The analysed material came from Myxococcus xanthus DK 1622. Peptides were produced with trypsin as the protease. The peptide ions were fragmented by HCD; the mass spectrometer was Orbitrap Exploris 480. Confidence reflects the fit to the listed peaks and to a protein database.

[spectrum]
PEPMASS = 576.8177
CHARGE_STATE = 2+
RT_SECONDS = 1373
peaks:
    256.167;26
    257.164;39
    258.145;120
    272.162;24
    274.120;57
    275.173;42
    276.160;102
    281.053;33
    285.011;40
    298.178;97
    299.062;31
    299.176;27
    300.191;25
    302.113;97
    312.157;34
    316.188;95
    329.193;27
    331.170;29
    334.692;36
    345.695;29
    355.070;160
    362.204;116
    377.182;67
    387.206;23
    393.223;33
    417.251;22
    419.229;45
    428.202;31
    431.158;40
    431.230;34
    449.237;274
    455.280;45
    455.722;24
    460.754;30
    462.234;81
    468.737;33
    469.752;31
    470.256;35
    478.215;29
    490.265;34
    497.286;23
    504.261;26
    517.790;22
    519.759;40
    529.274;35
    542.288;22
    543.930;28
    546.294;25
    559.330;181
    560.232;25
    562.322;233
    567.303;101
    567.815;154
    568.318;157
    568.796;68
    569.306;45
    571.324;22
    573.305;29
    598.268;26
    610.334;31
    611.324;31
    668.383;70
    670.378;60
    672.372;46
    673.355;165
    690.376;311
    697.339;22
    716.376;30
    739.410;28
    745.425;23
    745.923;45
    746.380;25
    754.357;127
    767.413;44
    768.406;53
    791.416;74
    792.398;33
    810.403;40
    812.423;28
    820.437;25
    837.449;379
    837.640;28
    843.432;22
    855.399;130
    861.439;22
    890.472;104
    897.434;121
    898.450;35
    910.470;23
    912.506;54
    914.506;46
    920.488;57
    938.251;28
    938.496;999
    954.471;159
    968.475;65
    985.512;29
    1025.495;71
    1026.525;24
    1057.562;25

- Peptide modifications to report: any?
  No, nothing to report.

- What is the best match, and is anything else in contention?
  TLTFQLSSQK (99%)

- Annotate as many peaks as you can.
  257.16 (y2-H2O) | 258.15 (y2-NH3) | 275.17 (y2) | 298.18 (b3-H2O) | 316.19 (b3) | 345.70 (y6²⁺) | 362.20 (y3) | 377.18 (internal TFQ) | 419.23 (y7²⁺) | 431.23 (y4-H2O) | 449.24 (y4) | 469.75 (y8²⁺) | 470.26 (y8²⁺ isotope) | 490.27 (internal LTFQ) | 562.32 (y5) | 567.82 (precursor-H2O²⁺) | 568.32 (precursor-H2O²⁺ isotope) | 573.31 (b5-H2O) | 672.37 (y6-H2O) | 673.36 (y6-NH3) | 690.38 (y6) | 837.45 (y7) | 861.44 (b8-NH3) | 920.49 (y8-H2O) | 938.50 (y8)

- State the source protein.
  Polyketide synthase type I (MXAN_4526, Q1D3S9), residues 1029 to 1038.